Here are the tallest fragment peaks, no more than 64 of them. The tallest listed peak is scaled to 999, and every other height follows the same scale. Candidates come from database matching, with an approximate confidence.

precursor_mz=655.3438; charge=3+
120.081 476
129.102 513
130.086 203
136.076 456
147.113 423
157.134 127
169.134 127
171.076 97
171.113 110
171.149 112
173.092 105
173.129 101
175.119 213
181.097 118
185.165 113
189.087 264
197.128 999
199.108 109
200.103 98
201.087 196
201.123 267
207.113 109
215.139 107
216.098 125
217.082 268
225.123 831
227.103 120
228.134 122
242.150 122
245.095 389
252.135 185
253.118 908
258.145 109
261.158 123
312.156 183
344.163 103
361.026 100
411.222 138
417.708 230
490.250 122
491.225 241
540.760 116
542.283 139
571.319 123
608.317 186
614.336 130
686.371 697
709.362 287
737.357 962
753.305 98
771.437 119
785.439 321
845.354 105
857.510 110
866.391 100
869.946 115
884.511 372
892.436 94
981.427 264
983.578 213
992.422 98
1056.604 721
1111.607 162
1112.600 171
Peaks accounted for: 147.113 y1 +K, 490.250 y4 +DVE, 686.371 y6 +PV, 785.439 y7 +V, 884.511 y8 +V, 983.578 y9 +V, 614.336 y11^2 +PM[Oxidation], 608.317 b6, 737.357 b7 +E, 417.708 b8^2 +P, 491.225 b9^2 +M[Oxidation], 540.760 b10^2 +V, 129.102 y1-H2O, 130.086 y1-NH3, 258.145 y2-H2O, 1112.600 y10-H2O, 709.362 a7, 312.156 int PVD, 344.163 int PM[Oxidation]V, 411.222 int VPVD
Assignment: RPEGPAEPM[Oxidation]VVVPVDVEK (confidence 99%)
Mods: oxidation on M9
Precursor error: +0.6 ppm
Explained intensity: 37%
Cleavages seen: 9 of 17
From protein: Protein-tyrosine kinase 2-beta (PTK2B, Q14289)
Protein positions: 18-35
Species: Homo sapiens
Observed mass: 1963.010 Da
Order taken from the database: R1-A6, P13-V14, D15-E17

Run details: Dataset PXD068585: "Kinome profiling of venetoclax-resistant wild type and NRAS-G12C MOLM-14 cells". Sampled organism(s): Homo sapiens. Conditions of this sample: strain: MOLM-14; material: cells; genotype: NRAS G12C; extract: multiplexed kinase inhibitor bead enrichment. Enzymatic digestion was performed using trypsin. Fragmentation was carried out by HCD, with Q Exactive HF as the instrument.